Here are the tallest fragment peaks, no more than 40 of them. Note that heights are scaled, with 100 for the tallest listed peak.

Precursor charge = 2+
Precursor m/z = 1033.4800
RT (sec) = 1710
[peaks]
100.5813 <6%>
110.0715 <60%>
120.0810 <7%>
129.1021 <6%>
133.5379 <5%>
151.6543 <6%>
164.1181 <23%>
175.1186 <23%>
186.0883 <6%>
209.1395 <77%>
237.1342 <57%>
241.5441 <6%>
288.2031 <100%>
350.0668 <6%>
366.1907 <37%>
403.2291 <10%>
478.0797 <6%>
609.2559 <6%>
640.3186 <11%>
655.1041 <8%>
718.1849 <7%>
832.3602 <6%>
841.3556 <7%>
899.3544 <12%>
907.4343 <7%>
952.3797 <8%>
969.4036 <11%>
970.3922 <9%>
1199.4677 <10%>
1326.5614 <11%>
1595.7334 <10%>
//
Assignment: HVFGQAVKNDQC(cam)YDDIR at M+1
Probability: 0.50
Next best: HVFGQAVKN(deam)DQC(cam)YDDIR 0.20; HVFGQAVKNDQ(deam)C(cam)YDDIR 0.15
Organism: Homo sapiens
Fragment matches, taking the likeliest candidate:
imm H 110.0715
imm F 120.0810
y1 175.1186
int(GQ) 186.0883
a2 209.1395
b2 237.1342
y2 288.2031
b3-H2O 366.1907
y3 403.2291
b6 640.3186
y6 841.3556
y7-NH3 952.3797
y7 969.4036
y10 1326.5614

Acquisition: The sample was taken from Homo sapiens. The sample: strain: primary human umbilical vein endothelial cells (HUVEC); material: cells; extract: nuclear protein fraction; treatment: untreated control; method: Q Exactive, data-dependent label-free. Enzyme used for proteolysis: trypsin. Fragmentation by HCD.